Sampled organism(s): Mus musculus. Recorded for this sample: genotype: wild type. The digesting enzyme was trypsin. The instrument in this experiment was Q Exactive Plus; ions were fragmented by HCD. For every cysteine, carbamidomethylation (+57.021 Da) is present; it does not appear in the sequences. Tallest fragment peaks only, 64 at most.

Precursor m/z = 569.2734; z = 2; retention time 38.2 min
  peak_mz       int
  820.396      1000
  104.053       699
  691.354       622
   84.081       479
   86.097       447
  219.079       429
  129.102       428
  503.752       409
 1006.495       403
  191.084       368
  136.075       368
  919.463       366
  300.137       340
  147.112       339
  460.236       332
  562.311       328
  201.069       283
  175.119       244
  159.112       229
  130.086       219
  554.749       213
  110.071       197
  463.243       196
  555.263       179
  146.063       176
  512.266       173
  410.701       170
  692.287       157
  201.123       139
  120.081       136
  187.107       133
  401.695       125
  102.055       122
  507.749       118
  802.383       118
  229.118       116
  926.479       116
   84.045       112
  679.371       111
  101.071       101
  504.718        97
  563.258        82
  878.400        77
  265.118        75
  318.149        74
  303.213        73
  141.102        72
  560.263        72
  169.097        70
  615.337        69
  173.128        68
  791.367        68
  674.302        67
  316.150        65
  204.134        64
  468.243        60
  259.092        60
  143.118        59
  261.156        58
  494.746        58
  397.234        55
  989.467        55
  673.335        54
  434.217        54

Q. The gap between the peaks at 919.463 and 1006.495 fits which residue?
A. It works out to 87.032, which fits serine (S) (residue mass 87.032).

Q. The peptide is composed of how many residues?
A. Length: 9 residues.

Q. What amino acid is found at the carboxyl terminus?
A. Lysine, K.

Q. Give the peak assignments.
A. 84.045 -> imm(E-H2O); 84.081 -> imm(K-NH3); 102.055 -> imm(E); 104.053 -> imm(M); 129.102 -> y1-H2O; 130.086 -> y1-NH3; 147.112 -> y1; 159.112 -> int SV-CO; 169.097 -> int SV-H2O; 187.107 -> int SV; 191.084 -> a2; 201.069 -> b2-H2O; 201.123 -> int VE-CO; 219.079 -> b2; 229.118 -> int VE; 259.092 -> int EE; 300.137 -> b3-H2O; 303.213 -> y2; 316.150 -> int SVE; 318.149 -> b3; 401.695 -> y6-H2O 2+; 410.701 -> y6 2+; 460.236 -> y7 2+; 463.243 -> y3; 494.746 -> y8-H2O 2+; 503.752 -> y8 2+; 560.263 -> parent-H2O 2+; 562.311 -> y4; 691.354 -> y5; 802.383 -> y6-H2O; 820.396 -> y6; 919.463 -> y7; 989.467 -> y8-NH3; 1006.495 -> y8

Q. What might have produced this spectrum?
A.
- MSVEEVCRK - almost certain, 99%

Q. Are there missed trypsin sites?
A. The number of missed sites is 1: after R8.

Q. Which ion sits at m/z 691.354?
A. What appears at m/z 691.354 is y5, namely the last 5 residues (EVCRK), charge 1+.

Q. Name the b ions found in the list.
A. b2 and b3.

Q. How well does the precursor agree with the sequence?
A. Error in ppm: +0.4 (calculated m/z 569.2732).